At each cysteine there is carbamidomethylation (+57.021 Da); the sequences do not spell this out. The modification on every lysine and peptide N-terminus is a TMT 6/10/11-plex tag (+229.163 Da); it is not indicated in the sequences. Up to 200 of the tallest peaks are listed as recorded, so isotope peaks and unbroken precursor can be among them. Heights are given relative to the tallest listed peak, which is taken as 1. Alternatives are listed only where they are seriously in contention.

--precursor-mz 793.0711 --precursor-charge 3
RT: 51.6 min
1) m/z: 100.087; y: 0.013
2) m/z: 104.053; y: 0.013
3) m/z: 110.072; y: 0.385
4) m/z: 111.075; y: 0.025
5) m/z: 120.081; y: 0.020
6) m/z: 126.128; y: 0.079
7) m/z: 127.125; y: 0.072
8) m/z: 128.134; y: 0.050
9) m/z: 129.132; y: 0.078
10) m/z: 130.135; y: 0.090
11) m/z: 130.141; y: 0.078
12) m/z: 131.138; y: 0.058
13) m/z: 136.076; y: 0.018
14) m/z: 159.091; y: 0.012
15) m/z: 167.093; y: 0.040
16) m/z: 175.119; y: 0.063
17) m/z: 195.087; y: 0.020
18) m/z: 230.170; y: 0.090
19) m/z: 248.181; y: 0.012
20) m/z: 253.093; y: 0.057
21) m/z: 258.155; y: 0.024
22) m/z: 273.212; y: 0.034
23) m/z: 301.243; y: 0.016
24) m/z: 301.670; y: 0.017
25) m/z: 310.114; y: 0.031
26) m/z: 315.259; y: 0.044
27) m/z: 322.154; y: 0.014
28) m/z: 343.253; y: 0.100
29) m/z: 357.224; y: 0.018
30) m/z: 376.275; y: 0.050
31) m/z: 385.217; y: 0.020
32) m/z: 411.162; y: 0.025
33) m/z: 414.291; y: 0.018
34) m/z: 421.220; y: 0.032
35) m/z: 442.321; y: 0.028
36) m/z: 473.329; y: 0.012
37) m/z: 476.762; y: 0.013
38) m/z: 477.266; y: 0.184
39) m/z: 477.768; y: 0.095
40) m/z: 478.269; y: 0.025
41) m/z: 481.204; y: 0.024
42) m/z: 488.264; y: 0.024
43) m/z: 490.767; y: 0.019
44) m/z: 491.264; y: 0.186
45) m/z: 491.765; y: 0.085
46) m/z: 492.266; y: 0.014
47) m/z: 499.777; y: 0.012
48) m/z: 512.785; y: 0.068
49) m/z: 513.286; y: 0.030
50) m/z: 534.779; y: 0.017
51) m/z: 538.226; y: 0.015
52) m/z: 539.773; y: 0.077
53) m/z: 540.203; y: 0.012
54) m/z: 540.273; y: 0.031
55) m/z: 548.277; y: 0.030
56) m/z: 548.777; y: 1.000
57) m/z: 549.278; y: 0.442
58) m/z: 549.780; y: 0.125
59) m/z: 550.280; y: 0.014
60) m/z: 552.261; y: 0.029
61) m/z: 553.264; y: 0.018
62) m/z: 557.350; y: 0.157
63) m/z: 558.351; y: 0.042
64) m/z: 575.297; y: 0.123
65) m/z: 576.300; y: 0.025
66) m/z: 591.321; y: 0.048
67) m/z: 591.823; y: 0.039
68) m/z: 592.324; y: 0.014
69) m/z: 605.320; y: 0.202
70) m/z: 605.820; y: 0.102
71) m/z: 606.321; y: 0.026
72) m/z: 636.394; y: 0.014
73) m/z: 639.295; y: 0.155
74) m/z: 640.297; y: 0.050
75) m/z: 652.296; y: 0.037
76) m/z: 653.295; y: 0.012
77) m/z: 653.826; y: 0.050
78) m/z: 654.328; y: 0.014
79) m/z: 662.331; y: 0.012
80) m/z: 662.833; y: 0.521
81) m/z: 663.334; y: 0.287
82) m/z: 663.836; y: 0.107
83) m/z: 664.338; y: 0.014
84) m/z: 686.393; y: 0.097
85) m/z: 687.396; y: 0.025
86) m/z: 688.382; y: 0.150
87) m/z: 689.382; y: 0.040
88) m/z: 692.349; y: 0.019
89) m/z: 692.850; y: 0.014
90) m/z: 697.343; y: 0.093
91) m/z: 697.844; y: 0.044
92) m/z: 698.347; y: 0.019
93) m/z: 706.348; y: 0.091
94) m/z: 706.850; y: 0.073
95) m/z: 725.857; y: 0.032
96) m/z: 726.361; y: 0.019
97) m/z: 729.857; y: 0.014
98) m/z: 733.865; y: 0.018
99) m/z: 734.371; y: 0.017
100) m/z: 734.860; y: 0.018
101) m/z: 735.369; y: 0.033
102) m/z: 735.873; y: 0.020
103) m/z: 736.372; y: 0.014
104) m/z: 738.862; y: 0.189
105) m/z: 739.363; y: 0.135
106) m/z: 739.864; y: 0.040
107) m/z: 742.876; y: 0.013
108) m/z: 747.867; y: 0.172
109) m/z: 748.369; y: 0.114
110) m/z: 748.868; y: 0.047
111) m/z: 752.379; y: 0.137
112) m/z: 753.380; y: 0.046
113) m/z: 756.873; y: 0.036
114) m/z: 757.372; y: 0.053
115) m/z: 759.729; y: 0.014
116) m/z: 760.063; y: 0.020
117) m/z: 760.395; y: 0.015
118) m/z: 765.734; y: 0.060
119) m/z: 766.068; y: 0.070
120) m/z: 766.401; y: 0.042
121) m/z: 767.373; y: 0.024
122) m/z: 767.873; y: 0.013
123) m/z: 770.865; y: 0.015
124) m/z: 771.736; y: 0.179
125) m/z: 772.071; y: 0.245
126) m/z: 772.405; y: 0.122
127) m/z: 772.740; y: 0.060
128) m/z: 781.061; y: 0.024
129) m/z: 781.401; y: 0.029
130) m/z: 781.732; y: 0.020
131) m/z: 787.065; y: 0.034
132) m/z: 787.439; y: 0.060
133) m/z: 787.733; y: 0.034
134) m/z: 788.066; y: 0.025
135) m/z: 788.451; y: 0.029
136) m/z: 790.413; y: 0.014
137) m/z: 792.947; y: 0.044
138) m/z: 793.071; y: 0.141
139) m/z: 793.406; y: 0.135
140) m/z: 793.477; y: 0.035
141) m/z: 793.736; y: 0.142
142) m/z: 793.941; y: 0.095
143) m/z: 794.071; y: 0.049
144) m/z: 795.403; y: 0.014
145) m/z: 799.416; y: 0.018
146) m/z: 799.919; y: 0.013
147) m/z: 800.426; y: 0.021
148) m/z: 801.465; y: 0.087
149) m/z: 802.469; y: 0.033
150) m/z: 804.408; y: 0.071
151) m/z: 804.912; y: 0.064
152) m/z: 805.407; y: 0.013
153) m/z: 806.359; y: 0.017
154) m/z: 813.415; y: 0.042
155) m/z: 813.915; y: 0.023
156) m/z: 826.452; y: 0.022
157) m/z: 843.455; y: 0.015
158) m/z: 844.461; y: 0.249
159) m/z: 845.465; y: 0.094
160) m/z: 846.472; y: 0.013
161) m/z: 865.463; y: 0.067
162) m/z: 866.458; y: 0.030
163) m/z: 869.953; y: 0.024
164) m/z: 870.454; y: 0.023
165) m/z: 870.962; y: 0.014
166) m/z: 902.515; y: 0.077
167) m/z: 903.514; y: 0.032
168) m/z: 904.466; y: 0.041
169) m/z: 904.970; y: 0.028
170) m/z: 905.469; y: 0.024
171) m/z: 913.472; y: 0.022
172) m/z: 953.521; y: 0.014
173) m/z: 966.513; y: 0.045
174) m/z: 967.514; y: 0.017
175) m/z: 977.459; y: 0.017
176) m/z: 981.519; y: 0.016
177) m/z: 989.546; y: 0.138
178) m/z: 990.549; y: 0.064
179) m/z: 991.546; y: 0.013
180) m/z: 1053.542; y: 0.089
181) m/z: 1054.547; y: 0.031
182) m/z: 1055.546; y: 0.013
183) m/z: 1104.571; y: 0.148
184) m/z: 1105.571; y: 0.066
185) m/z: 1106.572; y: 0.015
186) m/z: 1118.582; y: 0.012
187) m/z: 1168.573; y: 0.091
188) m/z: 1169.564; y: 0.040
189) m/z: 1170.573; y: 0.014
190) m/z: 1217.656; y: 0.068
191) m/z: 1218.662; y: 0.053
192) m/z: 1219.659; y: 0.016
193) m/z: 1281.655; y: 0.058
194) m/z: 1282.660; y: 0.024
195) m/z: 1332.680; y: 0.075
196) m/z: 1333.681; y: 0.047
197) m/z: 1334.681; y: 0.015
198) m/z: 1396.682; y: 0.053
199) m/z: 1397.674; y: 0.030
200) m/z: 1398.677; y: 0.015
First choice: IVDETGHDLDSTLLSMVM(+15.99)R (prob. 98%)
Matched intensity: 82% | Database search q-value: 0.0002
Labelled peaks: 104.053 = imm(M) | 110.072 = imm(H) | 111.075 = imm(H) iso1 | 126.128 = tag reporter | 127.125 = tag reporter | 128.134 = tag reporter | 129.132 = tag reporter | 130.135 = tag reporter | 130.141 = tag reporter | 131.138 = tag reporter | 167.093 = int. GH-CO | 175.119 = y(1)+ | 195.087 = int. GH | 230.170 = cleaved tag | 253.093 = int. HD | 258.155 = y(2)-CH4SO+ | 310.114 = int. GHD | 315.259 = a(1)+ | 322.154 = y(2)+ | 343.253 = b(1)+ | 357.224 = y(3)-CH4SO+ | 411.162 = int. TGHD | 421.220 = y(3)+ | 442.321 = b(2)+ | 481.204 = int. HDLD | 488.264 = y(4)-CH4SO+ | 491.264 = b(7)++ | 491.765 = b(7)++ iso1 | 492.266 = b(7)++ iso2 | 539.773 = b(8)-H2O++ | 540.273 = b(8)-H2O++ iso1 | 548.777 = b(8)++ | 549.278 = b(8)++ iso1 | 549.780 = b(8)++ iso2 | 550.280 = b(8)++ iso3 | 552.261 = y(4)+ | 553.264 = y(4)+ iso1 | 557.350 = b(3)+ | 558.351 = b(3)+ iso1 | 575.297 = y(5)-CH4SO+ | 576.300 = y(5)-CH4SO+ iso1 | 605.320 = b(9)++ | 605.820 = b(9)++ iso1 | 606.321 = b(9)++ iso2 | 639.295 = y(5)+ | 640.297 = y(5)+ iso1 | 653.826 = b(10)-H2O++ | 654.328 = b(10)-H2O++ iso1 | 662.833 = b(10)++ | 663.334 = b(10)++ iso1 | 663.836 = b(10)++ iso2 | 664.338 = b(10)++ iso3 | 686.393 = b(4)+ | 687.396 = b(4)+ iso1 | 688.382 = y(6)-CH4SO+ | 689.382 = y(6)-CH4SO+ iso1 | 697.343 = b(11)-H2O++ | 697.844 = b(11)-H2O++ iso1 | 698.347 = b(11)-H2O++ iso2 | 706.348 = b(11)++ | 706.850 = b(11)++ iso1 | 735.369 = y(13)-CH4SO++ | 735.873 = y(13)-CH4SO++ iso1 | 736.372 = y(13)-CH4SO++ iso2 | 747.867 = b(12)-H2O++ | 748.369 = b(12)-H2O++ iso1 | 748.868 = b(12)-H2O++ iso2 | 752.379 = y(6)+ | 753.380 = y(6)+ iso1 | 756.873 = b(12)++ | 757.372 = b(12)++ iso1 | 767.373 = y(13)++ | 767.873 = y(13)++ iso1 | 771.736 = precursor-CH4SO+++ | 772.071 = precursor-CH4SO+++ iso1 | 772.405 = precursor-CH4SO+++ iso2 | 772.740 = precursor-CH4SO+++ iso3 | 787.065 = precursor-H2O+++ | 787.439 = b(5)+ | 793.071 = precursor+++ | 793.406 = precursor+++ iso1 | 793.736 = precursor+++ iso2 | 794.071 = precursor+++ iso3 | 801.465 = y(7)-CH4SO+ | 802.469 = y(7)-CH4SO+ iso1 | 804.408 = b(13)-H2O++ | 804.912 = b(13)-H2O++ iso1 | 805.407 = b(13)-H2O++ iso2 | 813.415 = b(13)++ | 813.915 = b(13)++ iso1 | 826.452 = b(6)-H2O+ | 844.461 = b(6)+ | 845.465 = b(6)+ iso1 | 846.472 = b(6)+ iso2 | 865.463 = y(7)+ | 869.953 = b(14)++ | 870.454 = b(14)++ iso1 | 870.962 = b(14)++ iso2 | 902.515 = y(8)-CH4SO+ | 903.514 = y(8)-CH4SO+ iso1 | 904.466 = b(15)-H2O++ | 904.970 = b(15)-H2O++ iso1 | 905.469 = b(15)-H2O++ iso2 | 913.472 = b(15)++ | 953.521 = a(7)+ | 966.513 = y(8)+ | 967.514 = y(8)+ iso1 | 981.519 = b(7)+ | 989.546 = y(9)-CH4SO+ | 990.549 = y(9)-CH4SO+ iso1 | 991.546 = y(9)-CH4SO+ iso2 | 1053.542 = y(9)+ | 1054.547 = y(9)+ iso1 | 1055.546 = y(9)+ iso2 | 1104.571 = y(10)-CH4SO+ | 1105.571 = y(10)-CH4SO+ iso1 | 1106.572 = y(10)-CH4SO+ iso2 | 1168.573 = y(10)+ | 1217.656 = y(11)-CH4SO+ | 1218.662 = y(11)-CH4SO+ iso1 | 1219.659 = y(11)-CH4SO+ iso2 | 1281.655 = y(11)+ | 1282.660 = y(11)+ iso1 | 1332.680 = y(12)-CH4SO+ | 1333.681 = y(12)-CH4SO+ iso1 | 1334.681 = y(12)-CH4SO+ iso2 | 1396.682 = y(12)+ | 1397.674 = y(12)+ iso1 | 1398.677 = y(12)+ iso2

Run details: Species of origin: Oceanidesulfovibrio marinus. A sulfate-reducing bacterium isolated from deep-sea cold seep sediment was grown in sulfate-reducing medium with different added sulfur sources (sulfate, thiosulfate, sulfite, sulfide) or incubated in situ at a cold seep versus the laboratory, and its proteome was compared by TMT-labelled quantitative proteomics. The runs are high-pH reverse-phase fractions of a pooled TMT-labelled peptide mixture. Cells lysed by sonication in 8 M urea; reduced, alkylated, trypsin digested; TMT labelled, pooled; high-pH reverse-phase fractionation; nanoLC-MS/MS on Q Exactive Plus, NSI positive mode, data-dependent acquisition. Conditions of this sample: run type: fraction series; strain: CS1; material: cells. The proteins were cleaved with trypsin. The measurements used Q Exactive Plus as the mass spectrometer and HCD for fragmentation.